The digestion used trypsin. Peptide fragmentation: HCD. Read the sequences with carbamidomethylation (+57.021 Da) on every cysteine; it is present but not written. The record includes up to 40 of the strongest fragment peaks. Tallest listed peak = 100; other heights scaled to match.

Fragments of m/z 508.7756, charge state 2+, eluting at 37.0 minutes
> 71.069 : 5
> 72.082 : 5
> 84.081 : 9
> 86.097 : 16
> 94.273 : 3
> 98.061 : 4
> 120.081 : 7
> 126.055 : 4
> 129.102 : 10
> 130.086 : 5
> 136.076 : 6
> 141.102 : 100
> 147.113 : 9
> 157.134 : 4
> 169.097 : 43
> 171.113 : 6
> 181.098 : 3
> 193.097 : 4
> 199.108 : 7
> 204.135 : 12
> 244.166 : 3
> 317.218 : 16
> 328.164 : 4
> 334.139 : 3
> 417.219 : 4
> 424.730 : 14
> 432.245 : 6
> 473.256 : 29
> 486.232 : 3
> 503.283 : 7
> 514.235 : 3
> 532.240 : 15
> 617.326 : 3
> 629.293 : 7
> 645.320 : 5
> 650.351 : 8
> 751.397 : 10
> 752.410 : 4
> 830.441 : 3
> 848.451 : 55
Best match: APPTFADLGK
Assignment confidence: confident
Runners-up: -
Modifications: none; Elemental formula: C47H73N11O14; Share of listed intensity explained: 87%; Cleavages seen: 9 of 9; Measured neutral mass: 1015.537 Da; Stretches of unproven order: none
Fragment annotation:
141.10  a_2
848.45  y_8
169.10  b_2
473.26  y_9++
86.10  imm(L/I)
317.22  y_3
532.24  int(PTFAD)
424.73  y_8++
204.14  y_2
751.40  y_7
129.10  y_1-H2O
147.11  y_1
84.08  imm(K-NH3)
650.35  y_6
503.28  y_5
120.08  imm(F)
199.11  int(PT)
629.29  int(PPTFAD)
171.11  int(LG)
432.25  y_4
130.09  y_1-NH3
645.32  int(PTFADL)
830.44  y_8-H2O
334.14  int(FAD)
181.10  int(PT-H2O)